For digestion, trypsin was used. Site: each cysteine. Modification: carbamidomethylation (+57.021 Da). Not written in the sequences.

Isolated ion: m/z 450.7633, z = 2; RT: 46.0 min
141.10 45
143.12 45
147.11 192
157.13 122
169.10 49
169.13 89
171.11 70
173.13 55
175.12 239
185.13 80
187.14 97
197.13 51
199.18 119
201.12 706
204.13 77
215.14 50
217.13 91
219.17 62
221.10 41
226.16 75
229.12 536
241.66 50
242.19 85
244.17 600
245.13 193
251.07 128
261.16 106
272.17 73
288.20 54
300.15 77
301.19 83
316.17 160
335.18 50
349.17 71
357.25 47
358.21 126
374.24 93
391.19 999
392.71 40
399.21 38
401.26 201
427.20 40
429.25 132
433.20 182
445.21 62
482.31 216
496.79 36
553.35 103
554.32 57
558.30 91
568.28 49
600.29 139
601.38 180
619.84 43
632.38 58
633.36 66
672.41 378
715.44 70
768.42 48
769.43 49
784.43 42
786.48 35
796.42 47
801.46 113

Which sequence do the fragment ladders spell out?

With m/z 450.7633 and charge 2+, the precursor has a neutral mass of 899.512 Da.

y ladder, starting at 19.018 for water plus a proton, read from the C-terminus:
y1 147.11: +128.09 = K
y2 244.17: +97.06 = P
y3 357.25: +113.08 = L/I
y5 601.38: +244.13 = a gap that could be F + P, or L/I + M
y6 672.41: +71.03 = A
y7 801.46: +129.05 = E
End of the y ladder to MH+: 99.06 = V

The b ladder begins at 1.007 (a proton) and is read from the N-terminus:
b2 229.12: +228.11 = a gap that could be D + L/I, or E + V, or M + P
b3 300.15: +71.03 = A

Sequence with mass gaps: VEA[gap 244.13]LPK. L stands for leucine or isoleucine, which have the same mass.

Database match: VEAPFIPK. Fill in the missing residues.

- PF: calculated 244.121, observed 244.13
Whole peptide: calculated 899.512 Da, measured 899.512.

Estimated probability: 99%
Ion assignments: y1 (147.11) | y2 (244.17) | y3 (357.25) | y5 (601.38) | y5++ (301.19) | y6 (672.41) | y7 (801.46) | b2 (229.12) | b3 (300.15) | y2-H2O (226.16) | y7-NH3 (784.43) | a2 (201.12) | internal-APF (316.17) | internal-PFI (358.21) | internal-APFI (429.25) | internal-EAPF (445.21)